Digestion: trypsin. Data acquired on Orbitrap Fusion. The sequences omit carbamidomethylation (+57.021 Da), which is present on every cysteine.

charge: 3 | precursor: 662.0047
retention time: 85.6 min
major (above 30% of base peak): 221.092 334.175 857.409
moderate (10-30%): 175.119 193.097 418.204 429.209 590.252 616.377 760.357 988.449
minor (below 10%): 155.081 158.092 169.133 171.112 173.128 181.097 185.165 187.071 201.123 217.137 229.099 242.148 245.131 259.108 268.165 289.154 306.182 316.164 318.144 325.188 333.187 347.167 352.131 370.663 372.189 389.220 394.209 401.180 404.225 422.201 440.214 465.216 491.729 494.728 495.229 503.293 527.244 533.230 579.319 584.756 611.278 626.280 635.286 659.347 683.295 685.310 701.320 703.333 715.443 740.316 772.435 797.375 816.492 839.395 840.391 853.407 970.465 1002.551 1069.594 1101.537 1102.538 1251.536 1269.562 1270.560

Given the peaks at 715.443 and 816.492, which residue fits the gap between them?
The two peaks differ by 101.049; this matches threonine (T), residue mass 101.048.

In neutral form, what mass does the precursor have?
Taking the proton mass 1.00728 off the m/z and then multiplying by 3 gives 1982.992 Da.

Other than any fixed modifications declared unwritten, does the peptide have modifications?
No modifications to list.

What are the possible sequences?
{"KDTEHEIEADTVLVATGR": "confident"}

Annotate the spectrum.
[(158.092, "y1-NH3"), (175.119, "y1"), (229.099, "b4-NH3++"), (316.164, "y3-NH3"), (333.187, "y3"), (370.663, "b6++"), (404.225, "y4"), (418.204, "b7-H2O++"), (491.729, "b8++"), (503.293, "y5"), (527.244, "b9++"), (584.756, "b10++"), (611.278, "b5"), (616.377, "y6"), (626.280, "b11-H2O++"), (635.286, "b11++"), (715.443, "y7"), (740.316, "b6"), (816.492, "y8"), (853.407, "b7"), (1002.551, "y10"), (1251.536, "b11-H2O"), (1269.562, "b11"), (1270.560, "b11 isotope")]
Likely interfering peptide: GYIMPGLGDAGDR (2+), giving b2 221.092, b3 334.175, y3 347.167, b4 465.216, y5 533.230, y6 590.252, y7 703.333, y8 760.357, y9 857.409, y10 988.449, y11 1101.537